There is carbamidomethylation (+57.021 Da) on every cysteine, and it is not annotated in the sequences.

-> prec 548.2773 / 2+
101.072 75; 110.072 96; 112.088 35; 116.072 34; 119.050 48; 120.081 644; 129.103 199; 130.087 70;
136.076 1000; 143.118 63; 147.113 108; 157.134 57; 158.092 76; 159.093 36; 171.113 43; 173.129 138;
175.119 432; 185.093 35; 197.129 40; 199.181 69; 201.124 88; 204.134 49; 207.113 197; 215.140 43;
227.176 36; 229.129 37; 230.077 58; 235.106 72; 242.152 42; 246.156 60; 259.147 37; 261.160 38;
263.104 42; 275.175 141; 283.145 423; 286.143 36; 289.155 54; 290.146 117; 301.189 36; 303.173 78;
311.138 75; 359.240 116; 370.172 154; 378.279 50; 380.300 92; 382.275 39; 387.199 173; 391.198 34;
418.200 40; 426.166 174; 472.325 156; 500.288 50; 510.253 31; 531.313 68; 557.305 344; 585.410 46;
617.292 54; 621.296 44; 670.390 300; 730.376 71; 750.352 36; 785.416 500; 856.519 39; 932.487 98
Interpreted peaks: 175.12 -> y(1), 290.15 -> y(2), 387.20 -> y(3), 500.29 -> y(4), 557.31 -> y(5), 670.39 -> y(6), 785.42 -> y(7), 932.49 -> y(8), 311.14 -> b(2), 426.17 -> b(3), 158.09 -> y(1)-NH3, 370.17 -> y(3)-NH3, 283.15 -> a(2), 143.12 -> int(LG-CO), 171.11 -> int(LG), 235.11 -> int(FD-CO), 263.10 -> int(FD), 286.14 -> int(DLG), 112.09 -> imm R-NH3, 120.08 -> imm F, 136.08 -> imm Y
Best hit: YFDLGLPN(+0.98)R (0.99)
PTMs: deamidation on N8
Chemical formula: C51H74N12O15
Monoisotopic mass: 1094.5397 Da
Bonds covered: 8 of 8
Protein: Isocitrate dehydrogenase [NADP], mitochondrial (IDH2, P48735)
Location: 81-89
Protein's organism: Homo sapiens
Order not fixed by the main ion series: none

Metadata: The sample was sourced from Homo sapiens. Experimental condition: material: liver tissue; method: LC-MS/MS, Q Exactive HF. Protease: trypsin. These are HCD spectra.